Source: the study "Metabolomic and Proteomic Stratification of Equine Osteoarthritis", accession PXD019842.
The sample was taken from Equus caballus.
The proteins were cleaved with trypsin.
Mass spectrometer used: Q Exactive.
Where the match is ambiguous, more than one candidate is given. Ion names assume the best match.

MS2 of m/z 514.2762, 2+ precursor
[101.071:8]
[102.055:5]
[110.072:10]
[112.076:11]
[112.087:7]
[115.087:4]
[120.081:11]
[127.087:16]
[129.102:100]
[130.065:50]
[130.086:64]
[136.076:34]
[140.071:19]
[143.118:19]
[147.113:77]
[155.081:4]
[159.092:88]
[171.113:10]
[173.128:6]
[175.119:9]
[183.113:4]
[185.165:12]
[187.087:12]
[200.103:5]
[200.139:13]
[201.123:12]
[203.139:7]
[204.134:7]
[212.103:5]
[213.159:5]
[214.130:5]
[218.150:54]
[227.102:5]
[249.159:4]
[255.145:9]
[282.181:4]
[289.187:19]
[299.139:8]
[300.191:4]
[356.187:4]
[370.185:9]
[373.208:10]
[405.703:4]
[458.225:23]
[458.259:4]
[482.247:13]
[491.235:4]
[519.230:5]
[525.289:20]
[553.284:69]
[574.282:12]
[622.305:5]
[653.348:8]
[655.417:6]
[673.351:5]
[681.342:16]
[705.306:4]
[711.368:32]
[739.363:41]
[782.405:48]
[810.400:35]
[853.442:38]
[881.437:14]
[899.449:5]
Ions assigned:
147.11: y1
218.15: y2
289.19: y3
214.13: b1
482.25: b5
553.28: b6
739.36: b7
370.19: b7++
810.40: b8
405.70: b8++
881.44: b9
129.10: y1-H2O
130.09: y1-NH3
200.14: y2-H2O
201.12: y2-NH3
525.29: a6
711.37: a7
782.41: a8
853.44: a9
127.09: int GP-CO
155.08: int GP
212.10: int GPG
112.09: imm(R-NH3)
159.09: imm(W)
Sequence: [+57.0215]-RGPGGAWAAK
Match confidence: possible, 50%
Close rivals: something else, possible, 50%